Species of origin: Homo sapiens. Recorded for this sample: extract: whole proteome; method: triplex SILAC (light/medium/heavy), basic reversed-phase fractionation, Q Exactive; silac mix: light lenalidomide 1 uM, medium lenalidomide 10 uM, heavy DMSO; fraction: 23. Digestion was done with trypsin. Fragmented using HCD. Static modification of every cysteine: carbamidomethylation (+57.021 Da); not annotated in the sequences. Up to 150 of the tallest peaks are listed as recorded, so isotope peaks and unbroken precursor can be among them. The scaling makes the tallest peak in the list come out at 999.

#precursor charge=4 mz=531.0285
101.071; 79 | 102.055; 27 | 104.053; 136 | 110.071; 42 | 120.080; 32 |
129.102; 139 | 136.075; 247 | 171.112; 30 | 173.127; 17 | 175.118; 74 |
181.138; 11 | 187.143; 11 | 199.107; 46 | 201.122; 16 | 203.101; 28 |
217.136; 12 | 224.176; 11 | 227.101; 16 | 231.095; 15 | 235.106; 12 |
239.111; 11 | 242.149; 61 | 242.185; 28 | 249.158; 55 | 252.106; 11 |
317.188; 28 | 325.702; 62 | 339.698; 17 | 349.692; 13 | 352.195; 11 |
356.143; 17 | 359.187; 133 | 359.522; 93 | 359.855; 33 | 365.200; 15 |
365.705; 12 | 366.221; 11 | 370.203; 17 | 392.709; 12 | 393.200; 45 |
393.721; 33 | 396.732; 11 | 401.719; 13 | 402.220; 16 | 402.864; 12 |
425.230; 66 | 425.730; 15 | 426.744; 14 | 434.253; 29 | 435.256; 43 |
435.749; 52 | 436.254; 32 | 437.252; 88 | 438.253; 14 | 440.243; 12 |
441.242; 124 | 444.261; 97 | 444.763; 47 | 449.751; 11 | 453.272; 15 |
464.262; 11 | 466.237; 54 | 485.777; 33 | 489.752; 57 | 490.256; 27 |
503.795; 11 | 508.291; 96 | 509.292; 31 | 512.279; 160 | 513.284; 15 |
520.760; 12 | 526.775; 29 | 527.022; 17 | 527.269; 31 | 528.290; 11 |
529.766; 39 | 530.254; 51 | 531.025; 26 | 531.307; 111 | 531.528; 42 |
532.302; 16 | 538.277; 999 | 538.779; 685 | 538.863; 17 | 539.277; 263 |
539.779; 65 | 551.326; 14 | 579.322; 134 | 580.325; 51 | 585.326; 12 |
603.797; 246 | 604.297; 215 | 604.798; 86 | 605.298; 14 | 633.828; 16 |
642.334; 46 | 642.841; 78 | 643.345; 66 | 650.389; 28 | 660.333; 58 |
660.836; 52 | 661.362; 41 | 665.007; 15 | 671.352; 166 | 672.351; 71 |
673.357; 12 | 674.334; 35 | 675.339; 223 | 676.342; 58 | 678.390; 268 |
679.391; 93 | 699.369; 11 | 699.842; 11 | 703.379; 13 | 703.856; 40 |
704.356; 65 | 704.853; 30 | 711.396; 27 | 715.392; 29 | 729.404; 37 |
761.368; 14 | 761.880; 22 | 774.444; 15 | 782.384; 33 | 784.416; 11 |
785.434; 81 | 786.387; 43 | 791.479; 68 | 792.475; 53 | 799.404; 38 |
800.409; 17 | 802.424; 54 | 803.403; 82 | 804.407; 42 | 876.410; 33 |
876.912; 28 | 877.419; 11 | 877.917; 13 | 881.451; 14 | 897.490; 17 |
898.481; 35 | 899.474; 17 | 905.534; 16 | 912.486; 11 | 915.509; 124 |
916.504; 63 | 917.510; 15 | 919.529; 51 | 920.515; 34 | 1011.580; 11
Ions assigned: {"102.055": "Imm-E", "104.053": "Imm-M", "120.080": "Imm-F", "175.118": "y1", "224.176": "b2-H2O", "242.185": "b2", "349.692": "b6-NH3++", "352.195": "y5-NH3++", "356.143": "internal PEE", "359.187": "y8+++", "359.522": "y8+++ 13C", "359.855": "y8+++ 13C2", "392.709": "b7-H2O++", "393.200": "b7-NH3++", "401.719": "b7++", "402.864": "y9+++", "425.230": "y6++", "425.730": "y6++ 13C", "489.752": "y7++", "490.256": "y7++ 13C", "526.775": "parent-NH3++++", "527.022": "parent-NH3++++ 13C", "527.269": "parent-NH3++++ 13C2", "531.025": "parent++++", "538.277": "y8++", "538.779": "y8++ 13C", "539.277": "y8++ 13C2", "539.779": "y8++ 13C3", "603.797": "y9++", "604.297": "y9++ 13C", "604.798": "y9++ 13C2", "605.298": "y9++ 13C3", "660.333": "y10++", "660.836": "y10++ 13C", "665.007": "y16+++", "703.379": "y5-NH3", "703.856": "y11++", "704.356": "y11++ 13C", "704.853": "y11++ 13C2", "715.392": "b6", "761.368": "y12++", "784.416": "b7-H2O", "802.424": "b7", "876.410": "y14++", "876.912": "y14++ 13C", "877.419": "y14++ 13C2", "877.917": "y14++ 13C3", "897.490": "b8-H2O", "898.481": "b8-NH3", "915.509": "b8"}
Match: KLKTEDSLMPEEEFLRR (99%)
Chemical formula: C92H153N25O30S
Error: -4.1 ppm
Intensity explained: 48%
Bonds covered: 11 of 16
Protein: Splicing factor 3A subunit 1 (SF3A1, Q15459)
Protein's organism: Homo sapiens
Residues whose order the peaks leave open: T4-E5, E12-R16